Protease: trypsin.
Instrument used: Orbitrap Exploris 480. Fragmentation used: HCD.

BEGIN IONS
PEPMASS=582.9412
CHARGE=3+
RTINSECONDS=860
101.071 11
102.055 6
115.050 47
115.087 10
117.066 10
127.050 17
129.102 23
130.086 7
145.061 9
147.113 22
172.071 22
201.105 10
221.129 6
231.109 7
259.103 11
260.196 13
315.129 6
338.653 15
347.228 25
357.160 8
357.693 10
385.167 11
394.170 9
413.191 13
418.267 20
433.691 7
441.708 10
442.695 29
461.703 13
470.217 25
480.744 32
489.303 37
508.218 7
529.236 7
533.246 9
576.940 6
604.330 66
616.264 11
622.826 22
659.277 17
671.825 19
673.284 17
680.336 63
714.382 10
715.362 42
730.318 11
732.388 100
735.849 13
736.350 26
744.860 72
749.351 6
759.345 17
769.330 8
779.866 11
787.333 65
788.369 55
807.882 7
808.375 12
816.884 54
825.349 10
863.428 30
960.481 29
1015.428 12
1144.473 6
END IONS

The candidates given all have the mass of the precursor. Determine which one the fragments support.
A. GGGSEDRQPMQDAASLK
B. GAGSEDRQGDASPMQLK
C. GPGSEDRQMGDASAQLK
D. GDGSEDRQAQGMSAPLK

Answer: A
Match counts for b and y ions: 24 for A, 3 for B, 5 for C and 2 for D.

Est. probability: 0.99
What each peak is:
  147.113 y1
  260.196 y2
  347.228 y3
  418.267 y4
  489.303 y5
  604.330 y6
  732.388 y7
  863.428 y8
  960.481 y9
  480.744 y9^2
  622.826 y11^2
  680.336 y12^2
  744.860 y13^2
  788.369 y14^2
  816.884 y15^2
  115.050 b2
  172.071 b3
  259.103 b4
  659.277 b7
  787.333 b8
  394.170 b8^2
  442.695 b9^2
  1015.428 b10
  508.218 b10^2
  129.102 y1-18
  130.086 y1-17
  714.382 y7-18
  715.362 y7-17
  357.693 y7-18^2
  671.825 y12-17^2
  735.849 y13-18^2
  736.350 y13-17^2
  779.866 y14-17^2
  807.882 y15-18^2
  808.375 y15-17^2
  385.167 b8-18^2
  433.691 b9-18^2
  231.109 a4
  576.940 precursor-18^3
  117.066 int GS-28
  127.050 int GS-18
  145.061 int GS
  315.129 int QDA
  357.160 int QPM
  529.236 int EDRQ
  101.071 imm. Q
  102.055 imm. E